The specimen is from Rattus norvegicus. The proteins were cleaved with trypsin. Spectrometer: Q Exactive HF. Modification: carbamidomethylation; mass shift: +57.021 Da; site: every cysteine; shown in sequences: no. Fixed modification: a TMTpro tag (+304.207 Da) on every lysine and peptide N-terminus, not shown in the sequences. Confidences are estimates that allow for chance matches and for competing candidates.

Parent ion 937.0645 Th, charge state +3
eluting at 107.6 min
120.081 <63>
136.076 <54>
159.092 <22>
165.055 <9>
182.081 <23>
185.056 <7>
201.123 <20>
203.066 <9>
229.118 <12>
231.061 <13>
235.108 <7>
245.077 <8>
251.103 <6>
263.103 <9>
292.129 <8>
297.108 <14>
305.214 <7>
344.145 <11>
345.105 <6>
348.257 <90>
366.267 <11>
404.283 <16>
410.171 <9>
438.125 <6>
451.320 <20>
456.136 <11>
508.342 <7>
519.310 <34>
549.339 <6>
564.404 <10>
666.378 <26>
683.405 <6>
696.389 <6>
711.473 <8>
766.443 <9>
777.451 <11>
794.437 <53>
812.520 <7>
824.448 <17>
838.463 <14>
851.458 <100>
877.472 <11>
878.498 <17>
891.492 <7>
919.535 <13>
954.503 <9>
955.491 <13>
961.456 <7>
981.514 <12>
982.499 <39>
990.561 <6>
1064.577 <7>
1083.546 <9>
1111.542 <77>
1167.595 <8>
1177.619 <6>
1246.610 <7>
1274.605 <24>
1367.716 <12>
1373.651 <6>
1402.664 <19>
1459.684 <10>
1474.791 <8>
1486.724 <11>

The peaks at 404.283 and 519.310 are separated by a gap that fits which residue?
Observed 115.027, residue mass 115.027, matched to aspartate (D).

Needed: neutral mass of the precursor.
2808.172 Da, found by subtracting 1.00728 from the m/z and multiplying the difference by 3.

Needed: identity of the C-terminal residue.
Tyrosine, written Y.

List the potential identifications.
  VDFQGMEYQGGDDEFFDLDDY (prob. 0.99)

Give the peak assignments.
120.081 is imm F; 136.076 is imm Y; 182.081 is y1+; 201.123 is DL-CO internal; 203.066 is DD-CO internal; 229.118 is DL internal; 231.061 is DD internal; 235.108 is DF-CO internal; 245.077 is DE internal; 263.103 is DF internal; 292.129 is YQ internal; 297.108 is y2+; 305.214 is cleaved tag; 344.145 is DLD internal; 345.105 is GGDD internal; 404.283 is b1+; 410.171 is FFD internal; 519.310 is b2+; 666.378 is b3+; 766.443 is a4+; 794.437 is b4+; 851.458 is b5+; 954.503 is a6+; 982.499 is b6+; 1083.546 is a7+; 1111.542 is b7+; 1246.610 is a8+; 1274.605 is b8+; 1402.664 is b9+; 1459.684 is b10+
Another precursor seems to contribute: CLIAEVWCPVTDLDSIQFALR, 3+, precursor 937.49. Ions: 891.492 is b5+; 990.561 is b6+; 1177.619 is y10+; 1474.791 is y13+